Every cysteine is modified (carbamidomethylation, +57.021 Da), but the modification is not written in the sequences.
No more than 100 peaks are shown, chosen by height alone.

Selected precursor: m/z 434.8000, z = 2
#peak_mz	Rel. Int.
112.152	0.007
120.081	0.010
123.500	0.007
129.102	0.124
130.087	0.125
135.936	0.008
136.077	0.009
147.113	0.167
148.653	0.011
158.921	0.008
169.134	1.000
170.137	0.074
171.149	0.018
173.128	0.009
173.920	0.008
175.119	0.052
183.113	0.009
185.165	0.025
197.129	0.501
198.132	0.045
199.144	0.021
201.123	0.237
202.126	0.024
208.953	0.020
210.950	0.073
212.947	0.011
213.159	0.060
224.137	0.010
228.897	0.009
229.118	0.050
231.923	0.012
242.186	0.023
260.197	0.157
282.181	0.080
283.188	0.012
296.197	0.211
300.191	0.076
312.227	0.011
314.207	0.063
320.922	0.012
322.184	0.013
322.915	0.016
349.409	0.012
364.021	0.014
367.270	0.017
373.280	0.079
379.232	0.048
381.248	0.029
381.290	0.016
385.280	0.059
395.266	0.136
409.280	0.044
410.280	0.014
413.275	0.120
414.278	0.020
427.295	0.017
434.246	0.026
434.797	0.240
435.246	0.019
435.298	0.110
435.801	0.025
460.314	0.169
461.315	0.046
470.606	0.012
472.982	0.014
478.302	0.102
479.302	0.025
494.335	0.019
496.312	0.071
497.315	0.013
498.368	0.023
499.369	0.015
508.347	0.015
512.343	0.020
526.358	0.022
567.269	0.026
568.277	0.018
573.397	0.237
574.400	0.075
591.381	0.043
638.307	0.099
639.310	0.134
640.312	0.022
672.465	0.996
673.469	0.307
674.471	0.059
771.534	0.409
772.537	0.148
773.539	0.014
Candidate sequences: {"PVVLSLLK": "very high, 99%"}
Chemical formula: C42H77N9O10; Error: +7.0 ppm; Source protein: NmrA-like family domain-containing protein 1 (NMRAL1, Q9HBL8); Neutral mass: 867.585 Da
Fragment annotation: 129.10 y1-H2O, 130.09 y1-NH3, 147.11 y1, 169.13 a2, 170.14 a2 13C, 171.15 internal VV-CO, 173.13 internal LS-CO, 183.11 internal LS-H2O, 185.17 internal VL-CO, 197.13 b2, 198.13 b2 13C, 199.14 internal VV, 201.12 internal LS, 202.13 internal LS 13C, 213.16 internal VL, 242.19 y2-H2O, 260.20 y2, 282.18 internal VLS-H2O, 296.20 b3, 300.19 internal VLS, 312.23 internal VVL, 314.21 internal LSL, 373.28 y3, 409.28 b4, 410.28 b4 13C, 413.28 internal VLSL, 414.28 internal VLSL 13C, 434.80 precursor++, 435.30 precursor++ 13C, 435.80 precursor++ 13C2, 460.31 y4, 461.32 y4 13C, 478.30 b5-H2O, 479.30 b5-H2O 13C, 496.31 b5, 497.32 b5 13C, 573.40 y5, 574.40 y5 13C, 591.38 b6-H2O, 672.47 y6, 673.47 y6 13C, 674.47 y6 13C2, 771.53 y7, 772.54 y7 13C, 773.54 y7 13C2

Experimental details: Biological source: Homo sapiens. The experiment used HCD for fragmentation.